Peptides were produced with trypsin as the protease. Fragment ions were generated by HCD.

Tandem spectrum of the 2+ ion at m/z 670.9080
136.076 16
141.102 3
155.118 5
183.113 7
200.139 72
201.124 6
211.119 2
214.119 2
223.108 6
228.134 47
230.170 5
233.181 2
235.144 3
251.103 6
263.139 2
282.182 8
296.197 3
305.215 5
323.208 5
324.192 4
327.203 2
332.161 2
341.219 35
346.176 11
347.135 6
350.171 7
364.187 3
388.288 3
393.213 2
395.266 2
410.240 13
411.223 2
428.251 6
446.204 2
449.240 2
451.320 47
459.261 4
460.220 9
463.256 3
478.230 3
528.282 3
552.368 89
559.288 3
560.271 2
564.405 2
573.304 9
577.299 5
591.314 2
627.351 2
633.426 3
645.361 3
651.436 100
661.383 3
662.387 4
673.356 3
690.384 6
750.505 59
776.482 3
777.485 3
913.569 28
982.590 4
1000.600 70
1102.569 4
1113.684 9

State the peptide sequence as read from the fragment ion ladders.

Converting the precursor at m/z 670.9080 (2+) to neutral mass gives 1339.801 Da.

Here is the y series, read from the C-terminus and starting from water plus a proton (19.018):
y1 451.320: +432.302 = K(+304.21)
y2 552.368: +101.048 = T
y3 651.436: +99.068 = V
y4 750.505: +99.069 = V
y5 913.569: +163.064 = Y
y6 1000.600: +87.031 = S
y7 1113.684: +113.084 = L/I
Subtracting the last y ion from MH+: 227.12 = a gap that could be A + R, or L/I + N, or Q + V

Starting from a proton (1.007), the b series reads from the N-terminus:
b2 228.134: +227.127 = a gap that could be A + R, or L/I + N, or Q + V
b3 341.219: +113.085 = L/I
b4 428.251: +87.032 = S
b5 591.314: +163.063 = Y
b6 690.384: +99.070 = V
MH+ - H2O - last b ion: 632.41 = an unresolved gap

That gives [gap 227.127]LSYVVTK(tmtpro); these steps do not settle the rest. Read L as L or I.

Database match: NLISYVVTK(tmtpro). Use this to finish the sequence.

NL weighs 227.127, for the gap of 227.127.
The peptide's calculated mass is 1339.804 Da.

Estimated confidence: 0.99
Annotation: 136.08 [immonium Y], 183.11 [IS-H2O internal], 200.14 [a2], 201.12 [IS internal], 223.11 [SY-CO internal], 228.13 [b2], 235.14 [YV-CO internal], 251.10 [SY internal], 263.14 [YV internal], 305.22 [whole tag], 323.21 [b3-H2O], 324.19 [b3-NH3], 332.16 [SYV-H2O internal], 341.22 [b3], 346.18 [ISY-H2O internal], 350.17 [SYV internal], 364.19 [ISY internal], 410.24 [b4-H2O], 411.22 [b4-NH3], 428.25 [b4], 449.24 [SYVV internal], 451.32 [y1], 463.26 [ISYV internal], 552.37 [y2], 573.30 [b5-H2O], 591.31 [b5], 633.43 [y3-H2O], 651.44 [y3], 662.39 [a6], 673.36 [b6-NH3], 690.38 [b6], 750.51 [y4], 913.57 [y5], 982.59 [y6-H2O], 1000.60 [y6], 1113.68 [y7]